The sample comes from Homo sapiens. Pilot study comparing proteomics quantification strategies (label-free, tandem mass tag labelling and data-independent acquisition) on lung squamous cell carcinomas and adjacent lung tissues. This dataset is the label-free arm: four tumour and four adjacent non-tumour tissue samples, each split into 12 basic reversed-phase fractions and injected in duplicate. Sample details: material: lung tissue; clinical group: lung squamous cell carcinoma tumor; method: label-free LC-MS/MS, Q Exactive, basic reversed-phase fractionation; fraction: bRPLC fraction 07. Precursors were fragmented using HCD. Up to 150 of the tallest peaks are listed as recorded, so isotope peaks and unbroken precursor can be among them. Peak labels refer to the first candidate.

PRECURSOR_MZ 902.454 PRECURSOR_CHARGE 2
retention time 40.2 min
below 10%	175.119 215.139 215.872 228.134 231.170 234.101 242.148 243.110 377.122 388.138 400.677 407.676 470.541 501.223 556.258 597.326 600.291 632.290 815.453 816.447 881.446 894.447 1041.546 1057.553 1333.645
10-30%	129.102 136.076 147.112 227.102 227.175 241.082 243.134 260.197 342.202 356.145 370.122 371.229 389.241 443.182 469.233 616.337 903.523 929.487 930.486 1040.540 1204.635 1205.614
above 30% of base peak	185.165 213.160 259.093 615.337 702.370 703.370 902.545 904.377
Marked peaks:
147.112: y1
260.197: y2
389.241: y3
615.337: y5
702.370: y6
815.453: y7
929.487: y8
1057.553: y9
1204.635: y10
1333.645: y11
213.160: b2
342.202: b3
600.291: b5
129.102: y1-H2O
371.229: y3-H2O
597.326: y5-H2O
1040.540: y9-NH3
185.165: a2
215.139: internal-LE-CO
227.102: internal-PE
228.134: internal-NI
241.082: internal-EE-H2O
243.110: internal-QN
243.134: internal-LE
259.093: internal-EE
356.145: internal-PEE
370.122: internal-EEE-H2O
388.138: internal-EEE
469.233: internal-PEEL
501.223: internal-LEEE
616.337: y5+i
703.370: y6+i
930.486: y8+i
1041.546: y9-NH3+i
Top candidate: VLEEEFQNISPEELK [near certain, 99%]
PTMs: none
Elemental formula: C80H126N18O29
Bonds covered: 12 of 14
Protein's organism: Homo sapiens